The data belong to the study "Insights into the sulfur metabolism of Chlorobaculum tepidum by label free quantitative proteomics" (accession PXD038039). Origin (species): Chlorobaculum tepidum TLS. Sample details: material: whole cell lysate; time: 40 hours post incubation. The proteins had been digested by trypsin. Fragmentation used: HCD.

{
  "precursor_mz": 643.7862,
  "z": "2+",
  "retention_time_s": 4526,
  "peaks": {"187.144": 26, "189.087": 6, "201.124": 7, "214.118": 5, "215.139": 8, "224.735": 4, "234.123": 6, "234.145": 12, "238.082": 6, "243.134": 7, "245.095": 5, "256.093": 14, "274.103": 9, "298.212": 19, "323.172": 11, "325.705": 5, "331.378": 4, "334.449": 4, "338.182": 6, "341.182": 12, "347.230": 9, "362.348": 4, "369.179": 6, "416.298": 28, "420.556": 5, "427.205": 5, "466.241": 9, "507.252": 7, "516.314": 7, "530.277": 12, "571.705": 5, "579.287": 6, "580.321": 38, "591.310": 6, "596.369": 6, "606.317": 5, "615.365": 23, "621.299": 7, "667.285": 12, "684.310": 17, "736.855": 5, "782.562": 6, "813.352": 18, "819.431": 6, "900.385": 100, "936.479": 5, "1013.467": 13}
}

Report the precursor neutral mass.
The neutral mass is 1285.558 Da, from (m/z − 1.00728) × 2.

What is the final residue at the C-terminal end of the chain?
R, that is, arginine.

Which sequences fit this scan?
EGSISEW[Dioxidation]QYR (prob. 90%)

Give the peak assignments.
338.18 (y2), 466.24 (y3), 684.31 (y4), 813.35 (y5), 900.39 (y6), 1013.47 (y7), 274.10 (b3), 667.29 (y4-NH3), 256.09 (b3-H2O), 369.18 (b4-H2O)

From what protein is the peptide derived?
Fumarate hydratase class I (fumA, Q8KE57), residues 281 to 290.